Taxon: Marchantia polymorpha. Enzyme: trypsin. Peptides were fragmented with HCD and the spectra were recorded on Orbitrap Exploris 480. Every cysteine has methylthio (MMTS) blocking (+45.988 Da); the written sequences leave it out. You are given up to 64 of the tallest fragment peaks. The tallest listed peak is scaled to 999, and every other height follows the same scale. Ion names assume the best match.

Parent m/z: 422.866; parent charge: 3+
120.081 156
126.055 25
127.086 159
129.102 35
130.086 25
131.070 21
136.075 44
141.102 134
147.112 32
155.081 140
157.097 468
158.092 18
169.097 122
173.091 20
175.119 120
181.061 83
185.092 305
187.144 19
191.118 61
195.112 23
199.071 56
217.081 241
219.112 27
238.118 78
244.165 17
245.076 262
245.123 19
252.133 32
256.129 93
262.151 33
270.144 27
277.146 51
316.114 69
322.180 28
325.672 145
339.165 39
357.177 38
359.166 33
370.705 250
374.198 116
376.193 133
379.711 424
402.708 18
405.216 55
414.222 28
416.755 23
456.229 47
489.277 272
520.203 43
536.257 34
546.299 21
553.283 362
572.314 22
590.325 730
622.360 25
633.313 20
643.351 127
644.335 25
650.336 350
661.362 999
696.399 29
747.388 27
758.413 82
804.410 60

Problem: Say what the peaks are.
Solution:
120.081  imm F
158.092  y1-NH3
175.119  y1
217.081  a2
245.076  b2
252.133  int. GPP
277.146  y5++
316.114  b3
325.672  y6++
339.165  int. PPGS
374.198  y7++
402.708  y8++
456.229  y4
520.203  b5
536.257  y5-NH3
553.283  y5
633.313  y6-NH3
650.336  y6
747.388  y7
804.410  y8

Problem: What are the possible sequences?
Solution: DEAFGPPPGSHR
Reliability: 0.98